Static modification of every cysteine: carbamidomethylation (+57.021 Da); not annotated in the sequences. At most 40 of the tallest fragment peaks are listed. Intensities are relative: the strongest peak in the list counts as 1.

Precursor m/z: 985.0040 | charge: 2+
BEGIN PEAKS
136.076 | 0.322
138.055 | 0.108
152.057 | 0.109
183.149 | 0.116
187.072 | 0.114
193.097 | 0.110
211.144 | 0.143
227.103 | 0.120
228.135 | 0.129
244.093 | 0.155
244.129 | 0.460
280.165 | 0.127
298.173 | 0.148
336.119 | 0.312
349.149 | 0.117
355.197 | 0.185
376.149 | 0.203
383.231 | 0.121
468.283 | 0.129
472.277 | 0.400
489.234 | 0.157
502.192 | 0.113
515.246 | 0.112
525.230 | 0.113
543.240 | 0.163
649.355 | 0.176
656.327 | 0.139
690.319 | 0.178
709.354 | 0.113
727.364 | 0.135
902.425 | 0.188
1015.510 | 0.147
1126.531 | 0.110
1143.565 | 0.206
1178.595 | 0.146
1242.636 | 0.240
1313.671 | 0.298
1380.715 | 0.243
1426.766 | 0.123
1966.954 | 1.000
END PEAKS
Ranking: {"DAGEGLLAVQITDQEGKPQ": "90%"}
Mods: none
Formula: C83H137N23O32
Monoisotopic mass: 1967.9800 Da
Mass error: +6.8 ppm
Matched intensity: 40%
Protein match: Filamin-B (Flnb, Q80X90)
Protein positions: 1546-1564
Taxon: Mus musculus
Cleavage: one end was not made by the enzyme
Marked peaks:
BEGIN PEAKS
136.076 | 0.322 (unknown)
138.055 | 0.108 (unknown)
152.057 | 0.109 (unknown)
183.149 | 0.116 (unknown)
187.072 | 0.114 (b2)
193.097 | 0.110 (unknown)
211.144 | 0.143 (unknown)
227.103 | 0.120 (y2-17)
228.135 | 0.129 (unknown)
244.093 | 0.155 (b3)
244.129 | 0.460 (y2)
280.165 | 0.127 (unknown)
298.173 | 0.148 (unknown)
336.119 | 0.312 (unknown)
349.149 | 0.117 (unknown)
355.197 | 0.185 (y3-17)
376.149 | 0.203 (unknown)
383.231 | 0.121 (unknown)
468.283 | 0.129 (unknown)
472.277 | 0.400 (unknown)
489.234 | 0.157 (unknown)
502.192 | 0.113 (unknown)
515.246 | 0.112 (a6)
525.230 | 0.113 (b6-18)
543.240 | 0.163 (b6)
649.355 | 0.176 (unknown)
656.327 | 0.139 (b7)
690.319 | 0.178 (unknown)
709.354 | 0.113 (b8-18)
727.364 | 0.135 (b8)
902.425 | 0.188 (y8)
1015.510 | 0.147 (y9)
1126.531 | 0.110 (y10-17)
1143.565 | 0.206 (y10)
1178.595 | 0.146 (unknown)
1242.636 | 0.240 (y11)
1313.671 | 0.298 (y12)
1380.715 | 0.243 (unknown)
1426.766 | 0.123 (y13)
1966.954 | 1.000 (unknown)
END PEAKS

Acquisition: Origin (species): Mus musculus. Sample details: strain: NOD; material: pancreatic islets. Protease for the digest: trypsin. Data acquired on timsTOF. Fragment peaks have been charge-reduced to 1+ wherever their charge could be determined.